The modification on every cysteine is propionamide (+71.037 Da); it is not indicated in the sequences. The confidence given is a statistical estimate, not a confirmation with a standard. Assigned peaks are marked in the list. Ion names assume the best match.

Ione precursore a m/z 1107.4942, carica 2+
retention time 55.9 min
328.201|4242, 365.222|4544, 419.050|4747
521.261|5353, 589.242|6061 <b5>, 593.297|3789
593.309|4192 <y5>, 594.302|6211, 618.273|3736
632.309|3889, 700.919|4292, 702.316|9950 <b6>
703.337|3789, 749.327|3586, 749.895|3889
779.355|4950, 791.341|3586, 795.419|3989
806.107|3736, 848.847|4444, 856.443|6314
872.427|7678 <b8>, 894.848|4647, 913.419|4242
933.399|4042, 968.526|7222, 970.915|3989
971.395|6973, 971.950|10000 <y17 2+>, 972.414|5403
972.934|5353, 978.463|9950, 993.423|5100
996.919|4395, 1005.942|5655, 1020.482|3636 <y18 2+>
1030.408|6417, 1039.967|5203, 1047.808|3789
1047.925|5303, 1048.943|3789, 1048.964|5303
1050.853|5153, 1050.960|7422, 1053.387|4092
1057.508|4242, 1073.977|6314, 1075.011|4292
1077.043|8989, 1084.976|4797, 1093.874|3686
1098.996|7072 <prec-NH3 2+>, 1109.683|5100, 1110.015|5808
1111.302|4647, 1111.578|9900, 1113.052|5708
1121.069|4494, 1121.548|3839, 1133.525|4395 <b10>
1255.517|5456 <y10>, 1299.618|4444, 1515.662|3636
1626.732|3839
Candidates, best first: {"CPPGYIGLSCQDCAPGYTR": 0.90}
Calculated mass: 2212.9704 Da; Precursor mass error: +1.6 ppm; Matched intensity: 17%; From protein: Basement membrane-specific heparan sulfate proteoglycan core protein (HSPG2, P98160); Position in protein: 1532-1550; Protein's organism: Homo sapiens; Observed mass: 2212.974 Da; Order not fixed by the main ion series: P3-Y5, G7-L8, Q11-A14, P15-R19

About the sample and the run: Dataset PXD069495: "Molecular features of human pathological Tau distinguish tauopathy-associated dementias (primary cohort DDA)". The sample comes from Homo sapiens. Enzyme: trypsin. Run on timsTOF Pro.